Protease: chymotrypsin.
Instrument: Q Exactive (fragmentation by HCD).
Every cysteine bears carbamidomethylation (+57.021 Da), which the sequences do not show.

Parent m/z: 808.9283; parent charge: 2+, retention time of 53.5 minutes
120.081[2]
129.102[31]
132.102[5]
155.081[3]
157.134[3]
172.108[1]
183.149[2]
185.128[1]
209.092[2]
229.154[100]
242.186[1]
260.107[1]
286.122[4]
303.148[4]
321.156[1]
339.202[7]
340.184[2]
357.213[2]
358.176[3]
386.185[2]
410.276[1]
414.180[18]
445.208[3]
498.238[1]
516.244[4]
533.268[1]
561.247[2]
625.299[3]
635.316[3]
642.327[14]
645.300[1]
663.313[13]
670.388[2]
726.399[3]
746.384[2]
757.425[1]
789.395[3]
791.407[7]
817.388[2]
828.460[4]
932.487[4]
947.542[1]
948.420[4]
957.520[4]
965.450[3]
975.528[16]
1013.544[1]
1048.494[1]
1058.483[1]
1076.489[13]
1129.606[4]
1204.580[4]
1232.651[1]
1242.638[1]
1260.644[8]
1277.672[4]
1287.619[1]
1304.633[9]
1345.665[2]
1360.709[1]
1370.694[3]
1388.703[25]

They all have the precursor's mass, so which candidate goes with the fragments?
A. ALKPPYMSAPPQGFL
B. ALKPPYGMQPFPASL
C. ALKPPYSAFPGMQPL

Answer: C, ALKPPYSAFPGMQPL. A count of matched b and y ions gives 5 for A, 5 for B and 15 for C.

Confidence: secure, 99%
Marked peaks:
imm. F	120.08
y1	132.10
int PG	155.08
a2	157.13
b2	185.13
y2	229.15
int LK	242.19
int MQ	260.11
int PGM	286.12
y3-H2O	339.20
y3-NH3	340.18
y3	357.21
int PPY	358.18
b4	410.28
int PGMQ	414.18
int PPYS	445.21
int PPYSA	516.24
y6-NH3	625.30
y6	642.33
int PPYSAF	663.31
b6	670.39
b7	757.43
y7	789.40
b8	828.46
b9-H2O	957.52
b9	975.53
b11	1129.61
a12	1232.65
b12-H2O	1242.64
b12	1260.64
y12	1304.63
a13	1360.71
b13-H2O	1370.69
b13	1388.70